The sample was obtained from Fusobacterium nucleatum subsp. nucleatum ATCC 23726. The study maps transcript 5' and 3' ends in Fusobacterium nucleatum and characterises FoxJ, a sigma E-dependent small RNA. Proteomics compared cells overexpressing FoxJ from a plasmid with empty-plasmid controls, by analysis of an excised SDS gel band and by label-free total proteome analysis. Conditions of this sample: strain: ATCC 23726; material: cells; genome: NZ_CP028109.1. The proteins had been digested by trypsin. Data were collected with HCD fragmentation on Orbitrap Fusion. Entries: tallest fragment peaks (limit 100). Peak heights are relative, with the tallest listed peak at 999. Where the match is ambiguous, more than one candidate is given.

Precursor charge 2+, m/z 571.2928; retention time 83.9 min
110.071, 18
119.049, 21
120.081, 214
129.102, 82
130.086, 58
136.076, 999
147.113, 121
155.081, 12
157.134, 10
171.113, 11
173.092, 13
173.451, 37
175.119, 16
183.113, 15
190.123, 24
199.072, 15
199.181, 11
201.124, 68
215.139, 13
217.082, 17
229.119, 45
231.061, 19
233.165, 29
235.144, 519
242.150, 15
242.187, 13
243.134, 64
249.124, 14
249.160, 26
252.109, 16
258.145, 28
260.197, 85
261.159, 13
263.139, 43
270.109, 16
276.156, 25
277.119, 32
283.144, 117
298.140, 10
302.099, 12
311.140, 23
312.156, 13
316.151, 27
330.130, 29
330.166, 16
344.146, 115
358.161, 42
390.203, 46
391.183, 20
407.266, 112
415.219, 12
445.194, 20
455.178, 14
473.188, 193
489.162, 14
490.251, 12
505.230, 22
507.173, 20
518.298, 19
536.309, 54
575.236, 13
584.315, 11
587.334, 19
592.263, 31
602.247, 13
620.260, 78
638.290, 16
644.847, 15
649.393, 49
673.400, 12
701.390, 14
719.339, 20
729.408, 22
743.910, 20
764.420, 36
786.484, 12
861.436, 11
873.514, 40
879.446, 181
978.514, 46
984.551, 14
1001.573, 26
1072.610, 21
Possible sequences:
- YVDDIEFIK	almost certain, 99%
Elemental formula: C54H80N10O17 | Mass error: +0.7 ppm | Measured neutral mass: 1140.571 Da
Peak assignments: y1 +K = 147.113 | y2 +I = 260.197 | y3 +F = 407.266 | y4 +E = 536.309 | y5 +I = 649.393 | y6 +D = 764.420 | y7 +D = 879.446 | y8 +V = 978.514 | b2 +YV = 263.139 | y1-H2O = 129.102 | y1-NH3 = 130.086 | y2-H2O = 242.187 | y4-H2O = 518.298 | y7-H2O = 861.436 | a2 = 235.144 | int DI-CO = 201.124 | int IE-CO = 215.139 | int DI = 229.119 | int DD = 231.061 | int FI-CO = 233.165 | int IE = 243.134 | int EF-CO = 249.124 | int FI = 261.159 | int EF = 277.119 | int VDD = 330.130 | int DDI = 344.146 | int DIE = 358.161 | int IEF = 390.203 | int DDIE = 473.188 | int DIEF = 505.230 | imm(F) = 120.081 | imm(Y) = 136.076